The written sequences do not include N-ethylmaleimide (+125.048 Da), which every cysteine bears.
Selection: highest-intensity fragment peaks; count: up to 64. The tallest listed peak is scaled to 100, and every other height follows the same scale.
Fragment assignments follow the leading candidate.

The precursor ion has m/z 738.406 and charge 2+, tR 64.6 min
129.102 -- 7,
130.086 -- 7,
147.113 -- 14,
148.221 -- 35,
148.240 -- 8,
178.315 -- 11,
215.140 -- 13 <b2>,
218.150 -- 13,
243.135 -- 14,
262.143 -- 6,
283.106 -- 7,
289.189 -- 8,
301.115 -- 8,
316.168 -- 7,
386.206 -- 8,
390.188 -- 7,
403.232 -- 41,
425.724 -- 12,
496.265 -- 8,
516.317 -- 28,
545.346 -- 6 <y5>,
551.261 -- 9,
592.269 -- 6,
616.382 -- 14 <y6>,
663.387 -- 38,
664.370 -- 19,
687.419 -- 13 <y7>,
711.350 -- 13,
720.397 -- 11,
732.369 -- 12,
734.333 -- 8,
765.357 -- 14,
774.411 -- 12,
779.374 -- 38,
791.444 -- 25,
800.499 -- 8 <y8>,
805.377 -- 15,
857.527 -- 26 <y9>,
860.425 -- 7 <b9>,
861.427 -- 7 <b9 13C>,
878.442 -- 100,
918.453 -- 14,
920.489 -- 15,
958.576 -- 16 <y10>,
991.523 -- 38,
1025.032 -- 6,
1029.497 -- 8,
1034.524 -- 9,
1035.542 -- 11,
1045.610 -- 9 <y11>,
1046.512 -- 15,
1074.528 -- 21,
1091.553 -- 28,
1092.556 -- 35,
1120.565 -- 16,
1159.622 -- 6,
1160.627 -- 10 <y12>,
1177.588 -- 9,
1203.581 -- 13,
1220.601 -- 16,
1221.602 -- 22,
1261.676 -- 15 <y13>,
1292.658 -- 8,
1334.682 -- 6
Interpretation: LTTDSTGLAAVASLR
Assignment confidence: 90%
Molecular formula: C62H110N18O23
Calculated mass: 1474.7991 Da
Explained intensity: 14%
Cleavages seen: 9 of 14
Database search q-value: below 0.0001
Neutral mass: 1474.797 Da
Stretches of unproven order: L1-T2, V11-R15

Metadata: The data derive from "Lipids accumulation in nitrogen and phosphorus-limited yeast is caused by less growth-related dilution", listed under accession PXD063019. Species in the dataset: Yarrowia lipolytica and Rhodotorula toruloides. Conditions of this sample: strain: IFO0880; material: cells; method: label-free data-dependent acquisition, Orbitrap Fusion Lumos. Digestion of the proteins employed trypsin. Fragmentation technique: HCD.